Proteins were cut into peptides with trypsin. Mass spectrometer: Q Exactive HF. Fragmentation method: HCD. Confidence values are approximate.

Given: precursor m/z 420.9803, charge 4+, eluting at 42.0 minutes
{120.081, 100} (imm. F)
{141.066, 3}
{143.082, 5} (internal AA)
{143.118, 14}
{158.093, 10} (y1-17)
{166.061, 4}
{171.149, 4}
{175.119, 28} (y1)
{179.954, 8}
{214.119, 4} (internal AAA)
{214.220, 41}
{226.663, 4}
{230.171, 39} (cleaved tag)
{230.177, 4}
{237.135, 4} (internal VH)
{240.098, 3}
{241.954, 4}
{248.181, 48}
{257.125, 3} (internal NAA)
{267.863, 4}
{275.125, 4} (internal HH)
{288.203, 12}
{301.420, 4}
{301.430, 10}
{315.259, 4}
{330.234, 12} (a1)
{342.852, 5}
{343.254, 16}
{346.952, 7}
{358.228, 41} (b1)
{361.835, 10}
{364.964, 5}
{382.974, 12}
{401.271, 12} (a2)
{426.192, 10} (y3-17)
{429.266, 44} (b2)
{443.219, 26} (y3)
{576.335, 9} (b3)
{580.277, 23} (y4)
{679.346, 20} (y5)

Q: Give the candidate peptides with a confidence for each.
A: [TMT6plex]-QAFNAAAVVHHMR (confidence 99%)

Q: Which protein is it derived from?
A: Calcium/calmodulin-dependent protein kinase type 1G (Camk1g, Q91VB2), residues 306 to 318.

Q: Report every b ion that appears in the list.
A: b1, b2 and b3.